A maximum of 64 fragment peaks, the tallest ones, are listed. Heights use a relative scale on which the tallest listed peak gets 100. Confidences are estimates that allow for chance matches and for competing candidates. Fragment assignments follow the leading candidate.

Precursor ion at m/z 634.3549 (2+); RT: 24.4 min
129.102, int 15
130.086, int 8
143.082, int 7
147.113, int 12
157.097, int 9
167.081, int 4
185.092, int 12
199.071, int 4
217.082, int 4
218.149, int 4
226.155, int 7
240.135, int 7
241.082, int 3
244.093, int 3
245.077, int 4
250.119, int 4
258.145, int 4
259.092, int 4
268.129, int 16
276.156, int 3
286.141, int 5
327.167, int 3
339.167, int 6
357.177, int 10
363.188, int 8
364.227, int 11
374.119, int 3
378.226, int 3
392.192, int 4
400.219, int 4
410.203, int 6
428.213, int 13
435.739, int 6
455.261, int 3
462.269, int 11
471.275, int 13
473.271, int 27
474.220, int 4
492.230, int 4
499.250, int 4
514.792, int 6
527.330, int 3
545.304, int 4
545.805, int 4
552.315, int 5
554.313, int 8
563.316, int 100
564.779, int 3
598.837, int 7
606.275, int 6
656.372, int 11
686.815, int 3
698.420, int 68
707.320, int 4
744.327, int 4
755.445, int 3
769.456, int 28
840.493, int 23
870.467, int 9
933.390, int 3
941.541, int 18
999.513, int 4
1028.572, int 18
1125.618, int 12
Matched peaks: y1-H2O = 129.102 | y1-NH3 = 130.086 | b2 = 143.082 | y1 = 147.113 | int(PS-CO) = 157.097 | int(PS-H2O) = 167.081 | int(PS) = 185.092 | y2 = 218.149 | int(PK) = 226.155 | b3 = 240.135 | int(PST-H2O) = 268.129 | int(PST) = 286.141 | b4 = 327.167 | int(APST) = 357.177 | a5 = 400.219 | b5-H2O = 410.203 | b5 = 428.213 | y5-H2O = 455.261 | y10-H2O++ = 462.269 | y10++ = 471.275 | y5 = 473.271 | b6 = 499.250 | y11++ = 514.792 | int(PKPASA) = 552.315 | y12-H2O++ = 554.313 | y12++ = 563.316 | y13++ = 598.837 | y7 = 698.420 | y8 = 769.456 | y9 = 840.493 | y10 = 941.541 | y11 = 1028.572 | y12 = 1125.618
Suggested sequence: AAPSTAAPKPASAK [99%]
Formula: C55H94N16O18; Intensity explained: 78%; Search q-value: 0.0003; Measured neutral mass: 1266.695 Da; Peptide ends: one end was not made by the enzyme; Order not shown by the fragments: P8-K9, P10-S12

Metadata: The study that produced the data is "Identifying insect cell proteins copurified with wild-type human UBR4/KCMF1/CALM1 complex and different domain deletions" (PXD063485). Sample organism: Trichoplusia ni. Conditions of this sample: strain: High Five cells; material: purified recombinant human UBR4/KCMF1/CALM1 complex with copurified insect proteins; extract: HisTrap affinity and size-exclusion purification. The proteins underwent trypsin digestion. Mass spectrometer Orbitrap Exploris 480, fragmentation HCD.